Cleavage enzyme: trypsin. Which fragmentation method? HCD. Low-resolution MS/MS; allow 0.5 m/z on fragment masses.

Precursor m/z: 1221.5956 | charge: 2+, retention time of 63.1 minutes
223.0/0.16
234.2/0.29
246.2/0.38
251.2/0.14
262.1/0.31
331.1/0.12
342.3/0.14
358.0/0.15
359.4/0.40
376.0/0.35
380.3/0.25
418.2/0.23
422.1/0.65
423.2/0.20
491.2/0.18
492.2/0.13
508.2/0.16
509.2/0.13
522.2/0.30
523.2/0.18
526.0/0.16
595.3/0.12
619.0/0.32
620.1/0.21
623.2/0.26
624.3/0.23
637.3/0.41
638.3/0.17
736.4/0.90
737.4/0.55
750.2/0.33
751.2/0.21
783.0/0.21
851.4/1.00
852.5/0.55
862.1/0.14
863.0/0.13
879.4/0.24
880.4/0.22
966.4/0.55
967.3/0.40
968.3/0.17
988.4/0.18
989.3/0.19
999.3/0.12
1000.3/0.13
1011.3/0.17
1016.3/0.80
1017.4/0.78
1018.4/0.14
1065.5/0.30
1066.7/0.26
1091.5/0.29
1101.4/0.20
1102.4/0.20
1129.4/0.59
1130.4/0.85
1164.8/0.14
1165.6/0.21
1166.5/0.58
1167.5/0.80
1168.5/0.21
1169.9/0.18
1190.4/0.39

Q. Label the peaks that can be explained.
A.
* 246.2 = y2 +AR
* 359.4 = y3 +L
* 522.2 = y4 +Y
* 623.2 = y5 +T
* 736.4 = y6 +L
* 851.4 = y7 +D
* 966.4 = y8 +D
* 1065.5 = y9 +V
* 1166.5 = y10 +T
* 1011.3 = y17++
* 1164.8 = y19++ +FC[Carbamidomethyl]
* 262.1 = b2 +NF
* 422.1 = b3 +C[Carbamidomethyl]
* 637.3 = b5 +SQ
* 750.2 = b6 +L
* 879.4 = b7 +E
* 1016.3 = b8 +H
* 1129.4 = b9 +I
* 491.2 = b4-H2O
* 619.0 = b5-H2O
* 999.3 = b8-NH3
* 234.2 = a2
* 988.4 = a8
* 1101.4 = a9
* 423.2 = b3 isotope
* 638.3 = b5 isotope
* 737.4 = y6 isotope
* 852.5 = y7 isotope
* 967.3 = y8 isotope

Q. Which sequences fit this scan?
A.
#1 NFC[Carbamidomethyl]SQLEHIFTVDDLTYLAR	99%

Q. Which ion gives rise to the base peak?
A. The ion at m/z 851.4 is y7, corresponding to the last 7 residues (DLTYLAR), charge 1+.

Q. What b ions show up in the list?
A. b2, b3, b5, b6, b7, b8 and b9.

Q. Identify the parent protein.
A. DegV domain-containing protein YitS (yitS, P70945), residues 152 to 171.

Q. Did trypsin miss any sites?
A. None were missed.